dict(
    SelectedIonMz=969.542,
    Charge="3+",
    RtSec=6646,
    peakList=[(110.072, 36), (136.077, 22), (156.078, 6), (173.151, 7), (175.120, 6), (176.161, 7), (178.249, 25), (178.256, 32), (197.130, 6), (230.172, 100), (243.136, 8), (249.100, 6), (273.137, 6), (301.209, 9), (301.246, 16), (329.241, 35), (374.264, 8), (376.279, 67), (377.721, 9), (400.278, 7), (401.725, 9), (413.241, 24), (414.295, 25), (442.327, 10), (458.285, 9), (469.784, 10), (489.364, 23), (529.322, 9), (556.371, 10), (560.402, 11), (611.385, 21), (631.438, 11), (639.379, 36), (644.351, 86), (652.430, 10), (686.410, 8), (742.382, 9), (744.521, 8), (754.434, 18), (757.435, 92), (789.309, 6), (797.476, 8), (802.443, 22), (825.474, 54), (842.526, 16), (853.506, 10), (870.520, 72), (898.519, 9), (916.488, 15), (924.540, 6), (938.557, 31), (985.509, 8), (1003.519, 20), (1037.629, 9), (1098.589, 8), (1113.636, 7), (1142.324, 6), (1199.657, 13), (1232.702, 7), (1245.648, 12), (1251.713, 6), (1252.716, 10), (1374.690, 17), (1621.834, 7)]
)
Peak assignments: {"y1+": 376.28, "y2+": 489.36, "y3+": 652.43, "y5+": 853.51, "y6+": 924.54, "y9+": 1199.66, "b1+": 301.21, "b2+": 414.30, "b5+": 754.43, "b6+": 825.47, "b7+": 938.56, "b8+": 1037.63, "a6+": 797.48, "Y immonium": 136.08, "intact tag": 230.17}
Rank 1: [+229.1629]-ALPENAIVATDIGNVSSTANSYLK[+229.1629]
Estimated probability: 99%
Calculated monoisotopic mass: 2905.5802 Da; Share of listed intensity explained: 33%; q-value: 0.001; Neutral mass: 2905.604 Da; Order taken from the database: P3-N5, A9-V15, S16-T18, N20-S21

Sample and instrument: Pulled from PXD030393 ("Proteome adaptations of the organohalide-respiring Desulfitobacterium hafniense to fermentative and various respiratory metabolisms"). Taxonomy: Desulfitobacterium hafniense DCB-2. Experimental condition: strain: DCB-2; material: cells; extract: OFF-Gel peptide fraction; fraction: 01. The protease used was trypsin. Run on Orbitrap Fusion Lumos, fragmented with HCD.